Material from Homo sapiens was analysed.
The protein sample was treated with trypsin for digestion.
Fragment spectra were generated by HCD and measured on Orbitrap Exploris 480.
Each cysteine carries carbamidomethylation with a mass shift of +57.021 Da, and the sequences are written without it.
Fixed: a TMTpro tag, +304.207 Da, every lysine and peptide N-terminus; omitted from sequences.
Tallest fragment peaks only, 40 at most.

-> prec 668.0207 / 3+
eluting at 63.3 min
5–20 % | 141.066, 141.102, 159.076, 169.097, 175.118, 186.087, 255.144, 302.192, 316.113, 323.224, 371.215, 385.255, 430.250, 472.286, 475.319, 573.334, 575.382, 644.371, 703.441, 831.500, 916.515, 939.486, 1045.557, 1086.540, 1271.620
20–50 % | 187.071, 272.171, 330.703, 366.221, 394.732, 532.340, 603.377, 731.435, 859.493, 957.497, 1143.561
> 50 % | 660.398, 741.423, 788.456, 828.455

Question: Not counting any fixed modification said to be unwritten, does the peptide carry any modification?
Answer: Negative.

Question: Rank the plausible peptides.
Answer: GLGAGAGAGEESPATSLPR (0.99)

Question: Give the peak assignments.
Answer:
m/z 660.398: b_5
m/z 741.423: y_7
m/z 828.455: y_8
m/z 788.456: b_7
m/z 957.497: y_9
m/z 1143.561: y_11
m/z 731.435: b_6
m/z 532.340: b_3
m/z 603.377: b_4
m/z 187.071: GE internal
m/z 272.171: y_2
m/z 859.493: b_8
m/z 573.334: y_5
m/z 644.371: y_6
m/z 371.215: y_7^2
m/z 1086.540: y_10
m/z 472.286: y_4
m/z 186.087: GAG internal
m/z 475.319: b_2
m/z 916.515: b_9
m/z 255.144: y_2-NH3
m/z 175.118: y_1
m/z 159.076: GE-CO internal
m/z 1271.620: y_13
m/z 703.441: a_6
m/z 939.486: y_9-H2O
m/z 831.500: a_8
m/z 169.097: PA internal
m/z 385.255: y_3
m/z 1045.557: b_10
m/z 316.113: GEE internal
m/z 141.102: PA-CO internal
m/z 575.382: a_4

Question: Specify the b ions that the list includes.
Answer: b2, b3, b4, b5, b6, b7, b8, b9 and b10.

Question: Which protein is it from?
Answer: Membrane-associated progesterone receptor component 2 (PGRMC2, O15173), residues 79 to 97.